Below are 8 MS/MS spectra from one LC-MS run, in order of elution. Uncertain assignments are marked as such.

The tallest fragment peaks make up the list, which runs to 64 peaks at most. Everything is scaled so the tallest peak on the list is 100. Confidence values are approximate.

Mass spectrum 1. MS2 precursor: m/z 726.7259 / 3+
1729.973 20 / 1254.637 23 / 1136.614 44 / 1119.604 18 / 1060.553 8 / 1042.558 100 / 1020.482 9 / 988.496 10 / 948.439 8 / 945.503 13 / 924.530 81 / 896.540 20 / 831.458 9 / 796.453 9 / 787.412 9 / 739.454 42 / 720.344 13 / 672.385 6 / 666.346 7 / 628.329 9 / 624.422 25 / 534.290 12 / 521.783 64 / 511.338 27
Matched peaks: 534.290 is y4, 831.458 is y7 +PTV, 945.503 is y9 +GG, 1042.558 is y10 +P, 521.783 is y10^2, 1254.637 is y12 +PD, 511.338 is b5, 624.422 is b6 +I, 739.454 is b7 +D, 924.530 is b9 +GQ, 1136.614 is b11 +PD, 896.540 is a9
Best candidate: RLVAAIDGQPDPGGPTVK[Carbamidomethyl]DSK
Reliability: less likely, 30%
Close rivals: none of these [more likely than not, 70%]
Observed mass: 2177.156 Da

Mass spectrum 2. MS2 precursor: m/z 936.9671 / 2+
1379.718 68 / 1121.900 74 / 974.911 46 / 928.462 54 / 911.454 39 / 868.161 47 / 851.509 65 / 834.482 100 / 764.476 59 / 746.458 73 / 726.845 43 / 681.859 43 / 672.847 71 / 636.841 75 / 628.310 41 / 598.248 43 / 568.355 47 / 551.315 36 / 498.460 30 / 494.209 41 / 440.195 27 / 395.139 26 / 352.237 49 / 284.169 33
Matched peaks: 395.139 is y4, 494.209 is y5 +V, 568.355 is b5, 764.476 is b7 +PV, 851.509 is b8 +S, 1379.718 is b14, 352.237 is b3-H2O, 551.315 is b5-NH3, 746.458 is b7-H2O, 834.482 is b8-NH3, 681.859 is b14-NH3^2, 928.462 is prec-NH3^2
Best candidate: QLKPTPVSPDGSTAVDSSS
Reliability: highly likely, 90%
Mods: none; Formula: C78H129N21O32; Matched intensity: 54%; Observed mass: 1871.920 Da

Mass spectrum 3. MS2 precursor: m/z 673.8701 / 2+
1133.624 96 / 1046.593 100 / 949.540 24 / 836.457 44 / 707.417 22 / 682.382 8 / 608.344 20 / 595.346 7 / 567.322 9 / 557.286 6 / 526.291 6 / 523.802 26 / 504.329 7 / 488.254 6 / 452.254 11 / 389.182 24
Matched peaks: 452.254 is y4, 608.344 is y5 +K[Formyl], 707.417 is y6 +V, 836.457 is y7 +E, 949.540 is y8 +I, 1046.593 is y9 +P, 523.802 is y9^2, 1133.624 is y10 +S, 567.322 is y10^2, 595.346 is internal PIEVK[Formyl]
Best candidate: NVSPIEVK[Formyl]FTGK
Reliability: highly likely, 85%
Close rivals: none of these [less likely, 15%]
Mods: formylation on K8; Formula: C61H99N15O19; Matched intensity: 86%; Observed mass: 1345.726 Da

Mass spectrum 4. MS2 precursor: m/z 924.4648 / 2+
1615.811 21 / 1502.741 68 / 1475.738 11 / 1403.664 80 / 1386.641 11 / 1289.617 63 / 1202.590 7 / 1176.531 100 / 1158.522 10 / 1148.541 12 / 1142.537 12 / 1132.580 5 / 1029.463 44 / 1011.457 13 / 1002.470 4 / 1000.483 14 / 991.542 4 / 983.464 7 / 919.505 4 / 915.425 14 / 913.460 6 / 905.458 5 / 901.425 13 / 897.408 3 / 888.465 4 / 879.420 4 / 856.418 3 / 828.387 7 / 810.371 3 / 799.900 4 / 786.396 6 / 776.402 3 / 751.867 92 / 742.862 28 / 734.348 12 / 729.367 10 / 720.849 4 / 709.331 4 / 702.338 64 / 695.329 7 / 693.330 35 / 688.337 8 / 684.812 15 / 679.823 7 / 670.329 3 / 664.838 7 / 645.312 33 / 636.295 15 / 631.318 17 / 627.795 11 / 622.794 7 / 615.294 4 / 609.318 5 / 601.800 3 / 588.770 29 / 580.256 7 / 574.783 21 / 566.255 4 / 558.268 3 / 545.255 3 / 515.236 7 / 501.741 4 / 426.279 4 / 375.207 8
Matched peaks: 828.387 is b8, 915.425 is b9 +S, 1029.463 is b10 +N, 515.236 is b10^2, 1176.531 is b11 +F, 588.770 is b11^2, 1289.617 is b12 +L, 645.312 is b12^2, 1403.664 is b13 +N, 702.338 is b13^2, 1502.741 is b14 +V, 751.867 is b14^2, 1615.811 is b15 +L, 709.331 is b7-H2O, 810.371 is b8-H2O, 897.408 is b9-H2O, 1011.457 is b10-H2O, 1158.522 is b11-H2O, 580.256 is b11-NH3^2, 1386.641 is b13-NH3, 693.330 is b13-H2O^2, 742.862 is b14-H2O^2, 799.900 is b15-NH3^2, 1148.541 is a11, 375.207 is internal NFL
Best candidate: SSSLQSHTSNFLNVLVD
Reliability: almost certain, 99%
Mods: none; Formula: C79H126N22O29; Matched intensity: 72%; Observed mass: 1846.915 Da

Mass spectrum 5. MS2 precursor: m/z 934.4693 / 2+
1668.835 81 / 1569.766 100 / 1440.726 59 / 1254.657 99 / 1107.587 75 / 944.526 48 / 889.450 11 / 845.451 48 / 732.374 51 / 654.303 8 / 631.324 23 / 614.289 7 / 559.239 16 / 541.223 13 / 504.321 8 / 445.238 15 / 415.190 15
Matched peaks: 445.238 is y4, 631.324 is y5 +W, 732.374 is y6 +T, 845.451 is y7 +I, 944.526 is y8 +V, 1107.587 is y9 +Y, 1254.657 is y10 +F, 1440.726 is y11 +E[Carbamidomethyl], 1569.766 is y12 +E, 1668.835 is y13 +V
Best candidate: AQVEE[Carbamidomethyl]FYVITWNSPK
Reliability: more likely than not, 70%
Close rivals: none of these [less likely, 30%]
Observed mass: 1866.924 Da

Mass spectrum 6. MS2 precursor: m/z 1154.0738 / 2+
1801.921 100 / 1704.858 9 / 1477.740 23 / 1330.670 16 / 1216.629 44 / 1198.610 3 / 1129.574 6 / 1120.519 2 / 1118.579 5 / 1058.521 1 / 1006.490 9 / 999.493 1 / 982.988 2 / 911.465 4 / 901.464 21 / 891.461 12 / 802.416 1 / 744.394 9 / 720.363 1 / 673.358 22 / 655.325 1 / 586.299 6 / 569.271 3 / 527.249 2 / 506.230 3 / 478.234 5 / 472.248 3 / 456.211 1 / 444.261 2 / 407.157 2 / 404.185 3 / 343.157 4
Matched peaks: 673.358 is y6, 744.394 is y7 +A, 891.461 is y8 +F, 1006.490 is y9 +N[Deamidated], 1216.629 is y11 +PL, 1330.670 is y12 +N, 1477.740 is y13 +F, 1704.858 is y16 +GGI, 1801.921 is y17 +P, 901.464 is y17^2, 982.988 is y18^2 +Y, 506.230 is b5, 1198.610 is y11-H2O, 478.234 is a5, 456.211 is internal PTQE, 527.249 is internal PTQEA, 586.299 is internal PGGIFN
Best candidate: GEVGYPGGIFNPLN[Deamidated]FAPTQEAK
Reliability: highly likely, 90%
Mods: deamidation on N14; Formula: C106H155N25O33; Matched intensity: 88%; Observed mass: 2306.133 Da

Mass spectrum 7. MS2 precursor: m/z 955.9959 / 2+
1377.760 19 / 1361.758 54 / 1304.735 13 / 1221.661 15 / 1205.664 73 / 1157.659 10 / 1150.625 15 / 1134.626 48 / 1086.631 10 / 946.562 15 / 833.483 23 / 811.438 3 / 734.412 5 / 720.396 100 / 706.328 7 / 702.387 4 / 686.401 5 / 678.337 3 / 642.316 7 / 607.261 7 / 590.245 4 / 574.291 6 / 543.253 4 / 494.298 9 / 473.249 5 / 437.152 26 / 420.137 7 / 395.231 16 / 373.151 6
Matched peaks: 395.231 is y3 +FTK, 494.298 is y4 +V, 720.396 is y6 +PE, 833.483 is y7 +L, 946.562 is y8 +L, 1134.626 is y10 +GM, 1205.664 is y11 +A, 1304.735 is y12 +V, 1361.758 is y13 +G, 811.438 is y15^2 +M[Oxidation]L, 437.152 is b3 +W[Dioxidation]AM[Oxidation], 607.261 is b5 +LG, 706.328 is b6 +V, 702.387 is y6-H2O, 373.151 is b3-CH4SO, 574.291 is internal PEVFT
Best candidate: W[Dioxidation]AM[Oxidation]LGVAGMLLPEVFTK
Reliability: highly likely, 90%
Mods: dioxidation on W1 and oxidation on M3; Formula: C88H139N19O24S2; Matched intensity: 79%; Observed mass: 1909.977 Da

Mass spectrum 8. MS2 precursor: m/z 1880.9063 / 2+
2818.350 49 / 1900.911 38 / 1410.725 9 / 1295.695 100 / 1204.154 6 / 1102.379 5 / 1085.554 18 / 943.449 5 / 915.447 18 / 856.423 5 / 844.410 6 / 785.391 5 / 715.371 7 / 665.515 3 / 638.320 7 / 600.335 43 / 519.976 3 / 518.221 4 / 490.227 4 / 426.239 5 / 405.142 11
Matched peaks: 600.335 is y5, 715.371 is y6 +D, 844.410 is y7 +E, 915.447 is y8 +A, 1085.554 is y10 +GL, 1295.695 is y12 +PL, 1410.725 is y13 +D, 1900.911 is y18, 2818.350 is y27, 405.142 is b3 +GEW[Dioxidation], 518.221 is b4 +L, 785.391 is b7 +PGL, 856.423 is b8 +A, 943.449 is b9 +S, 426.239 is internal PGLAS
Best candidate: GEW[Dioxidation]LPGLASPDYLTGSLAGDNGFDPLGLAEDPENLK
Reliability: about even, 40%
Close rivals: none of these [about even, 60%]
Observed mass: 3759.798 Da

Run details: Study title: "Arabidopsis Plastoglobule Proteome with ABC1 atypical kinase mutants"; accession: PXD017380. The sample material stems from Arabidopsis thaliana. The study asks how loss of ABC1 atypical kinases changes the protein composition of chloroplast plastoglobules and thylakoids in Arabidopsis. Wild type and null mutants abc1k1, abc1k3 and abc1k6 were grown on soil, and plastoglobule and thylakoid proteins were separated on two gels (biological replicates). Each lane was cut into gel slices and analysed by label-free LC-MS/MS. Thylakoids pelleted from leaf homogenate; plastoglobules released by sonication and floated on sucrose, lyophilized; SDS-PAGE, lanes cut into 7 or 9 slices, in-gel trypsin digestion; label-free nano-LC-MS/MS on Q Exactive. Conditions of this sample: strain: Col-0; time: 2.5 weeks growth; medium: soil, 16 hour photoperiod. Protease: trypsin. Instrument: Q Exactive.